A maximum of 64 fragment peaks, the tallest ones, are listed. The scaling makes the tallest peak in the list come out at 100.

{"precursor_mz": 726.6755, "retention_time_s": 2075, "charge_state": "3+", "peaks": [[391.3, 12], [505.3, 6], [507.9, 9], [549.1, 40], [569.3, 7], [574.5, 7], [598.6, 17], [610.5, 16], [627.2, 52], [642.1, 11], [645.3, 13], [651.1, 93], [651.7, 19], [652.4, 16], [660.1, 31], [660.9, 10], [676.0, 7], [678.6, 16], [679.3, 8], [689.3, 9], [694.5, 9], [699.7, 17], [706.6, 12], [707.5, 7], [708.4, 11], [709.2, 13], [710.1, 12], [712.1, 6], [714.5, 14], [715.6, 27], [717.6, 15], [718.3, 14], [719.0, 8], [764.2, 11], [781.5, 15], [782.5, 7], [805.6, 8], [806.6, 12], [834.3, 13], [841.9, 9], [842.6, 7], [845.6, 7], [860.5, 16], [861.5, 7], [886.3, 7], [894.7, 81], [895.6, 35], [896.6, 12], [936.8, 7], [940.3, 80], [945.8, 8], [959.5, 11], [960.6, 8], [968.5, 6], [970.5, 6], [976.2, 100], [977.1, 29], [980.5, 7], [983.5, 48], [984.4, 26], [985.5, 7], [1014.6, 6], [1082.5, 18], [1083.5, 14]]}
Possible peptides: {"NIYPKDEVHVSDEFSENR": "very high, 99%"}
PTMs: none
Monoisotopic mass: 2177.0025 Da
Explained intensity: 55%
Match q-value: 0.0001
Species: Rattus norvegicus
Measured neutral mass: 2177.005 Da
Fragment ions: y4 = 505.3, y5 = 652.4, y6 = 781.5, y8 = 983.5, y9 = 1082.5, y10^2 = 610.5, y11^2 = 660.1, y15^2 = 894.7, y16^2 = 976.2, b3 = 391.3, b7 = 860.5, b8 = 959.5, b9^2 = 549.1, b10^2 = 598.6, b11^2 = 642.1, b12^2 = 699.7, b13^2 = 764.2, b16^2 = 945.8, y12-H2O^2 = 715.6, y16^3 or y11-H2O^2 = 651.1, y6 iso1 = 782.5, b7 iso1 = 861.5, b8 iso1 = 960.6, y8 iso1 = 984.4, y9 iso1 = 1083.5

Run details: Derived from Rattus norvegicus. Conditions of this sample: material: neonatal rat cardiomyocytes, membrane protein fraction. Digestion protease: trypsin. Data acquired on Orbitrap Fusion Lumos. Low-resolution MS/MS; allow 0.5 m/z on fragment masses.